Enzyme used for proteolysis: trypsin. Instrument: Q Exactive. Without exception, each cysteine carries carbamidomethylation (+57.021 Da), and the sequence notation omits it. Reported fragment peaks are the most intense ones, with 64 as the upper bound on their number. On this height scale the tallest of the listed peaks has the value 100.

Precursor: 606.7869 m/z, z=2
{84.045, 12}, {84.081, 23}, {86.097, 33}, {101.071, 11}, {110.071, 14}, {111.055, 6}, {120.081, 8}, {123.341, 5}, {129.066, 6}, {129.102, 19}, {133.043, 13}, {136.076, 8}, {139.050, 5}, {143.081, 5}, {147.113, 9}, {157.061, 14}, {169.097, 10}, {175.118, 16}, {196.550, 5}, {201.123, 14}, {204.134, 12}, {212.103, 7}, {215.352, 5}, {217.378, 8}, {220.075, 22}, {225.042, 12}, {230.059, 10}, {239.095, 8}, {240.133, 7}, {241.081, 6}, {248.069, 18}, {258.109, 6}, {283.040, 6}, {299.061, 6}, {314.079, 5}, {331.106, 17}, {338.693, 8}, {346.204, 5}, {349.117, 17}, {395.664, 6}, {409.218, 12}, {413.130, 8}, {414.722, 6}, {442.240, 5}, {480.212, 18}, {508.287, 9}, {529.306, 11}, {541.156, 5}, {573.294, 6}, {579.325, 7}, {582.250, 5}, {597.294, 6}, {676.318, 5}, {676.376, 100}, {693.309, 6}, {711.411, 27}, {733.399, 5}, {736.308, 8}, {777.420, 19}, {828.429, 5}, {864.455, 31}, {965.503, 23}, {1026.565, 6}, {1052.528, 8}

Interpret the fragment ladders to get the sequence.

The precursor sits at m/z 606.7869 with charge 2+, so the neutral mass is 1211.559 Da.

From a start of water plus a proton (19.018), the y ions read from the C-terminal end:
y1 175.118: +156.100 = R
y3 409.218: +234.100 = a gap that could be A + Y, or F + S, or H + P
y4 508.287: +99.069 = V
y5 579.325: +71.038 = A
y6 676.376: +97.051 = P
y7 777.420: +101.044 = T
y8 864.455: +87.035 = S
y9 965.503: +101.048 = T
y10 1052.528: +87.025 = S
The gap from the last y ion to the whole peptide (MH+) is 160.04, which corresponds to C(+57.02)

The b-ion series, read from the N-terminus, with a start of 1.007 (one proton):
b2 248.069: +247.062 = a gap that could be C(+57.02) + S
b3 349.117: +101.048 = T

That gives CSTSTPAV<gap 234.100>R; these steps do not settle the rest.

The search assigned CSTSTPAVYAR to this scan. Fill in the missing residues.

234.100 Da is YA, whose residues add up to 234.100.
The peptide's calculated mass is 1211.560 Da.

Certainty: confident
Fragment annotation:
175.12  y1+ +R
409.22  y3+ +YA
508.29  y4+ +V
579.33  y5+ +A
676.38  y6+ +P
338.69  y6++
777.42  y7+ +T
864.46  y8+ +S
965.50  y9+ +T
1052.53  y10+ +S
248.07  b2+ +CS
349.12  b3+ +T
230.06  b2-H2O+
331.11  b3-H2O+
133.04  a1+
220.08  a2+
169.10  internal PA
136.08  Imm-Y